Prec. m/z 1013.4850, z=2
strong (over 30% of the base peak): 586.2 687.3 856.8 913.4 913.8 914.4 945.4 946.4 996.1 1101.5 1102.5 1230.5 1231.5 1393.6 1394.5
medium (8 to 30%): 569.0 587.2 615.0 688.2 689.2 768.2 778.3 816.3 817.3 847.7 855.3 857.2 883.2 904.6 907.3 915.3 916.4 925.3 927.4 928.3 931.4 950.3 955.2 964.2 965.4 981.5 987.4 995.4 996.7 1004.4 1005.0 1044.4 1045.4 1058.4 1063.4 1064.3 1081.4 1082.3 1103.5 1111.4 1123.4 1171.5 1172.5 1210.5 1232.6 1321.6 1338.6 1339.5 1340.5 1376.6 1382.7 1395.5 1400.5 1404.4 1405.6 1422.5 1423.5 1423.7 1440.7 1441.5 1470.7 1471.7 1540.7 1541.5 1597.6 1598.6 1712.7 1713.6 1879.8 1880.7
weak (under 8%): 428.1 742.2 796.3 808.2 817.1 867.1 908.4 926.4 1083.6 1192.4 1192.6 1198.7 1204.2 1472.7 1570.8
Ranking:
1. ITLDGFYDGVEETPDNIK - probable
Calculated monoisotopic mass: 2024.9579 Da
Precursor error: -1.2 ppm
Observed mass: 2024.955 Da
Marked peaks:
586.2 y(5)
687.3 y(6) +T
816.3 y(7) +E
945.4 y(8) +E
1044.4 y(9) +V
1101.5 y(10) +G
925.3 b(8)
1081.4 b(10) +GV
1210.5 b(11) +E
1339.5 b(12) +E
1440.7 b(13) +T
1879.8 b(17)
927.4 y(8)-H2O
1083.6 y(10)-H2O
1198.7 y(11)-H2O
907.3 b(8)-H2O
1063.4 b(10)-H2O
1192.6 b(11)-H2O
1422.5 b(13)-H2O
1004.4 prec-H2O++
587.2 y(5) 13C
688.2 y(6) 13C
817.1 y(7) 13C
908.4 b(8)-H2O 13C
946.4 y(8) 13C
1045.4 y(9) 13C
1064.3 b(10)-H2O 13C
1082.3 b(10) 13C
1102.5 y(10) 13C
1340.5 b(12) 13C
1423.5 b(13)-H2O 13C
1441.5 b(13) 13C
1880.7 b(17) 13C

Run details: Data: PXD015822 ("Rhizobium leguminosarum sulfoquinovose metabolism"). The sample under study is from Rhizobium cf. leguminosarum. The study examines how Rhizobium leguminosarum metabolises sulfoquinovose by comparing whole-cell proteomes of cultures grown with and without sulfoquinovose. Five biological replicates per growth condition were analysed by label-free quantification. Sample conditions: material: whole cell lysate; treatment: sulfoquinovose. Enzyme: trypsin. MS instrument: LTQ Orbitrap Elite | fragmentation: CID. Fragment masses are of low resolution, good to about 0.5 m/z.